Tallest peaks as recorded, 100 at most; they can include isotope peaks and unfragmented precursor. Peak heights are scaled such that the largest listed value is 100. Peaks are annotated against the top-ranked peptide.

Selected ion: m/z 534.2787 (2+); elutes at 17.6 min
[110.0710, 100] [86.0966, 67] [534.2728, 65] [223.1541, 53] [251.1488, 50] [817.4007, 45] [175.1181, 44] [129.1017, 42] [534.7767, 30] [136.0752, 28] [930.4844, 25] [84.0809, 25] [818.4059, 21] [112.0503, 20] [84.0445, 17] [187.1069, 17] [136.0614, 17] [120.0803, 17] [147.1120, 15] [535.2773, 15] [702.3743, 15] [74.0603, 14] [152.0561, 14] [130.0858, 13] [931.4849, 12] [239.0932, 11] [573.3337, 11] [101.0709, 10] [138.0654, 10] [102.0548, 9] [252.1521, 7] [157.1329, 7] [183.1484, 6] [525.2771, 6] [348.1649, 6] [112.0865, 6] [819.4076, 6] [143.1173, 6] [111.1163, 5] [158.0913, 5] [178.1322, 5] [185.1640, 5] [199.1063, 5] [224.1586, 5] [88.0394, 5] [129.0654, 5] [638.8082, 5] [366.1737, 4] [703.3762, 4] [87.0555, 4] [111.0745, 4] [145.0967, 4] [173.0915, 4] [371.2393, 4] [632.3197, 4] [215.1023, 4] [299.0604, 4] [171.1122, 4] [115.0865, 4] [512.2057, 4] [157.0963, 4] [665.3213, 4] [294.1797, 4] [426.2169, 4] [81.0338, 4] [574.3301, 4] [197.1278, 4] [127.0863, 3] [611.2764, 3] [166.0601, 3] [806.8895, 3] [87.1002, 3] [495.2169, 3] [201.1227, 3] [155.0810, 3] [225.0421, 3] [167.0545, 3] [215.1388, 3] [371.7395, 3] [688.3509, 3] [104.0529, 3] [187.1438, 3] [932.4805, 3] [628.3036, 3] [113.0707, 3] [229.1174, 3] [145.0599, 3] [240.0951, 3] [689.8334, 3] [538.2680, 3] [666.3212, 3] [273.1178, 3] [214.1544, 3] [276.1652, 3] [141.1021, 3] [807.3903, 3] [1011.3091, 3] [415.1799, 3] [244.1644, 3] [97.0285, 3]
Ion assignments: 175.1181: y1 +R | 573.3337: y5 | 702.3743: y6 +E | 817.4007: y7 +D | 930.4844: y8 +L | 251.1488: b2 +HL | 366.1737: b3 +D | 495.2169: b4 +E | 665.3213: b6 +GL | 158.0913: y1-NH3 | 273.1178: y2-NH3 | 348.1649: b3-H2O | 223.1541: a2 | 534.2728: precursor^2+ | 143.1173: internal-GL-CO | 171.1122: internal-GL | 201.1227: internal-LD-CO | 229.1174: internal-LD | 415.1799: internal-LDEG | 84.0445: imm(E-H2O) | 86.0966: imm(L/I) | 88.0394: imm(D) | 102.0548: imm(E) | 110.0710: imm(H) | 112.0865: imm(R-NH3) | 87.1002: imm(L/I) iso1 | 111.0745: imm(H) iso1 | 224.1586: a2 iso1 | 252.1521: b2 iso1 | 534.7767: precursor^2+ iso1 | 535.2773: precursor^2+ iso2 | 666.3212: b6 iso1 | 703.3762: y6 iso1 | 818.4059: y7 iso1 | 819.4076: y7 iso2 | 931.4849: y8 iso1 | 932.4805: y8 iso2
Likeliest peptide: HLDEGLIDR (prob. 0.99)
Mods: none
Elemental formula: C45H74N14O16
Theoretical neutral mass: 1066.5407 Da
Error: +2.0 ppm
Explained intensity: 60%
Backbone bonds with an ion: 6 of 8
Protein match: Methionine--tRNA ligase (metG, B8H5U4)
Protein positions: 221-229
Measured neutral mass: 1066.543 Da

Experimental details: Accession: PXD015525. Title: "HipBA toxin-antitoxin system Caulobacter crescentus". Source organism: Caulobacter vibrioides NA1000. Sample conditions: strain: NA1000; material: cells; genotype: wild type; time: exponential phase; medium: PYE; extract: SCX fraction, IMAC phosphopeptide enrichment. Digestion was done with trypsin. The instrument was Q Exactive, and the fragmentation method was HCD.